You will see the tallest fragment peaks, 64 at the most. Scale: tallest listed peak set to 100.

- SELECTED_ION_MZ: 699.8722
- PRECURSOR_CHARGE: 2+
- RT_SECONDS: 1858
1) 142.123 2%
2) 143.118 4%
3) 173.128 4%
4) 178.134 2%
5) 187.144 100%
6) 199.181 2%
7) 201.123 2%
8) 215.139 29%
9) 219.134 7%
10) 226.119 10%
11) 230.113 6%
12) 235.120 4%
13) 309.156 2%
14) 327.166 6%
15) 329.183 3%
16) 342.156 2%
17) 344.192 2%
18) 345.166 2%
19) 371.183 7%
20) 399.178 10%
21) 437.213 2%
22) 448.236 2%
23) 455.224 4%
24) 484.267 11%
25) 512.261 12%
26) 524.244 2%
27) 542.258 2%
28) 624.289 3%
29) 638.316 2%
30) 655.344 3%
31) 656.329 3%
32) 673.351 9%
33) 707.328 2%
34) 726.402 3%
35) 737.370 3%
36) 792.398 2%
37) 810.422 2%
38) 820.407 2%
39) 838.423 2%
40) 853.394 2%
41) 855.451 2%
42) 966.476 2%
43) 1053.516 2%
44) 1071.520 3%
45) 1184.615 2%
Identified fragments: 219.134 is y2, 448.236 is y4, 673.351 is y6, 810.422 is y7, 1071.520 is y10, 1184.615 is y11, 215.139 is b2, 726.402 is b7, 201.123 is y2-H2O, 329.183 is y3-H2O, 655.344 is y6-H2O, 656.329 is y6-NH3, 792.398 is y7-H2O, 1053.516 is y10-H2O, 187.144 is a2, 226.119 is int. PQ, 230.113 is int. QT, 235.120 is int. HP, 309.156 is int. PQT-H2O, 327.166 is int. PQT, 342.156 is int. GFH, 399.178 is int. GGFH, 455.224 is int. PQTQ, 542.258 is int. PQTQS
Shortlist: {"TLLGGFHPQTQSL": "confident"}
Molecular formula: C63H99N17O19 | Calculated monoisotopic mass: 1397.7303 Da | Error: -0.3 ppm | Backbone bonds with an ion: 6 of 12 | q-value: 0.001 | Observed mass: 1397.730 Da

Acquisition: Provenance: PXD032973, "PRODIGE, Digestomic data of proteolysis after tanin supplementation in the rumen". Sample species: Medicago x varia. No protease was used to prepare these peptides.